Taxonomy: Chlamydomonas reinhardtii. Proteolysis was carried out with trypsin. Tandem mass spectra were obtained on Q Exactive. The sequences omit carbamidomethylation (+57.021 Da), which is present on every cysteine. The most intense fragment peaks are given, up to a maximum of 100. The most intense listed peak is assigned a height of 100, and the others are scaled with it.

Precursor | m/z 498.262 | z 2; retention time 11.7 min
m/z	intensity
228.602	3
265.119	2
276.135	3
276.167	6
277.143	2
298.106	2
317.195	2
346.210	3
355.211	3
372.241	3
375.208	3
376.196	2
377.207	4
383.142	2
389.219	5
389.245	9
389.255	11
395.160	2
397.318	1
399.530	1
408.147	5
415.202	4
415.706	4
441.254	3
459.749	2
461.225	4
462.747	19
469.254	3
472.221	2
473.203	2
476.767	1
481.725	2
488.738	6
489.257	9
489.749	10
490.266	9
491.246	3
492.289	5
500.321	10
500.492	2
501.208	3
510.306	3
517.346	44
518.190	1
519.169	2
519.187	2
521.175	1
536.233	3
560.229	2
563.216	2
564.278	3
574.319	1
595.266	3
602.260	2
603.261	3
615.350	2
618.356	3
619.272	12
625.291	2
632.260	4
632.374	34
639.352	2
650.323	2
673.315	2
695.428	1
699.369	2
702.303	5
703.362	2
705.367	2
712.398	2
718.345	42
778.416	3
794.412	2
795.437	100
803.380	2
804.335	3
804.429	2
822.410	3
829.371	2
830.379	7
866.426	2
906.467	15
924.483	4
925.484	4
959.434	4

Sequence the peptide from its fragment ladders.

At charge 2+, a precursor m/z of 498.262 gives a neutral mass of 994.509 Da.

y ladder, starting at 19.018 for water plus a proton, read from the C-terminus:
y2 276.167: +257.149 = a gap that could be E + K, or R + T
y3 389.255: +113.088 = L/I
y4 517.346: +128.091 = K
y5 632.374: +115.028 = D
y6 795.437: +163.063 = Y
y7 924.483: +129.046 = E
Gap between the last y ion and the whole peptide (MH+): 71.03 = A

Reading, N- to C-terminus: AEYDKL<gap 257.149> (unresolved stretches are given as masses). L is written for L/I.

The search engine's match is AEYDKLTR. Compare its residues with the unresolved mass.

257.149 Da is TR, whose residues add up to 257.149.
Total: 994.508 Da calculated, 994.509 Da from the precursor.

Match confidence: 99%
Interpreted peaks: 276.17 y2 +TR; 389.26 y3 +L; 517.35 y4 +K; 632.37 y5 +D; 795.44 y6 +Y; 924.48 y7 +E; 462.75 y7++; 500.32 y4-NH3; 615.35 y5-NH3; 778.42 y6-NH3; 389.22 y6-H2O++; 906.47 y7-H2O; 489.26 precursor-H2O++; 489.75 precursor-NH3++; 536.23 int. EYDK; 925.48 y7 isotope